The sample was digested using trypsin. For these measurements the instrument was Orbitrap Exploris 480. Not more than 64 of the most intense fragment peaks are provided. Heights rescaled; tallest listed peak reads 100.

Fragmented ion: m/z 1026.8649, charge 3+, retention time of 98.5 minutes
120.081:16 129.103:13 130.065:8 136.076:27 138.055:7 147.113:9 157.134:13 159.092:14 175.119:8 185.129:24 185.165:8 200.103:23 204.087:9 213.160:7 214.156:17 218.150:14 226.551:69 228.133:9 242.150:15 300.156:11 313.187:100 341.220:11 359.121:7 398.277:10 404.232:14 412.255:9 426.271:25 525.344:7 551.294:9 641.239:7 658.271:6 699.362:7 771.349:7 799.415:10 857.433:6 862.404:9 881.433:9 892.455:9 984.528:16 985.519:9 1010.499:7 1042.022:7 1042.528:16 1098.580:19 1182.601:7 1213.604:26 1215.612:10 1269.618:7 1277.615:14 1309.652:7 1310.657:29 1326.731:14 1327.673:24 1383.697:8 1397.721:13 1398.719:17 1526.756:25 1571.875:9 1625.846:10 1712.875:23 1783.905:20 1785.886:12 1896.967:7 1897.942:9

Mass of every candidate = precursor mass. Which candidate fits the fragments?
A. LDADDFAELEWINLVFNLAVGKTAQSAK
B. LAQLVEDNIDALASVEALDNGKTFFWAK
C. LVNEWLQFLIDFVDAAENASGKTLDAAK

Answer: B
Per candidate, the matched b and y ions number 3 for A, 24 for B and 4 for C.

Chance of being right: 0.99
Assigned peaks:
147.113,y1+
218.150,y2+
404.232,y3+
551.294,y4+
799.415,y6+
984.528,y8+
1098.580,y9+
1213.604,y10+
1397.721,y12+
699.362,y12++
1526.756,y13+
1625.846,y14+
1712.875,y15+
1783.905,y16+
892.455,y16++
1896.967,y17+
1042.022,y19++
1277.615,y23++
1383.697,y25++
185.129,b2+
313.187,b3+
426.271,b4+
525.344,b5+
1182.601,b11+
129.103,y1-H2O+
1309.652,y11-NH3+
157.134,a2+
398.277,a4+
185.165,int LV-CO
200.103,int AQ
213.160,int LV
214.156,int QL-CO
228.133,int NI
242.150,int QL
300.156,int IDA
341.220,int QLV
359.121,int EDN
412.255,int AQLV
120.081,imm F
159.092,imm W
1042.528,y19++ isotope
1398.719,y12+ isotope